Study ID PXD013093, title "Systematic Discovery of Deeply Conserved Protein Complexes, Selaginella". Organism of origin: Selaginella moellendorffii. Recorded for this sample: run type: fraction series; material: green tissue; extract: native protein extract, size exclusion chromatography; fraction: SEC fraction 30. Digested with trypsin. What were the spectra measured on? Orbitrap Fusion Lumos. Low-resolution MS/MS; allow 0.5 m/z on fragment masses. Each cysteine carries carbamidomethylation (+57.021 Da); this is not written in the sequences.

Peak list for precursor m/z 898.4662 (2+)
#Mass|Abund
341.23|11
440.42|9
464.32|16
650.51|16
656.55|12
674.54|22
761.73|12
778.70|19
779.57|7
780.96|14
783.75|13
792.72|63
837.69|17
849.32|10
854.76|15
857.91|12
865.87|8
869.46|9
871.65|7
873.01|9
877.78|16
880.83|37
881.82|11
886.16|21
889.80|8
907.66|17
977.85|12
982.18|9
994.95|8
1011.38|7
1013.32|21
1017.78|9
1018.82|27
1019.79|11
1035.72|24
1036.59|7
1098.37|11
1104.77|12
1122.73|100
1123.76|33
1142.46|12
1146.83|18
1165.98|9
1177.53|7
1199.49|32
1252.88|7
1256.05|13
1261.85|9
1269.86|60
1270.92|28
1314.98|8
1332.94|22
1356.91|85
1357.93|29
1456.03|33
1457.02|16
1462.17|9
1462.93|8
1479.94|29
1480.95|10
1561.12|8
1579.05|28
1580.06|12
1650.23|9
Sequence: VLQVSFSQEQDAFVAK
Estimated probability: 99%
Matched intensity: 69%; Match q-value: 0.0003; Order not shown by the fragments: A15-K16
Peak identities:
b4: 440.42
y6: 650.51
b6-H2O: 656.55
b6: 674.54
b7: 761.73
y7: 778.70
y7 M+1: 779.57
y14-H2O++: 783.75
y14++: 792.72
y15++: 849.32
b8-H2O: 871.65
y8: 907.66
y9-H2O: 1017.78
b9: 1018.82
b9 M+1: 1019.79
y9: 1035.72
y9 M+1: 1036.59
y10-H2O: 1104.77
y10: 1122.73
y10 M+1: 1123.76
b10: 1146.83
y11-NH3: 1252.88
b11: 1261.85
y11: 1269.86
y11 M+1: 1270.92
b12-H2O: 1314.98
b12: 1332.94
y12: 1356.91
y12 M+1: 1357.93
y13: 1456.03
y13 M+1: 1457.02
b13: 1479.94
b13 M+1: 1480.95
b14: 1579.05
b14 M+1: 1580.06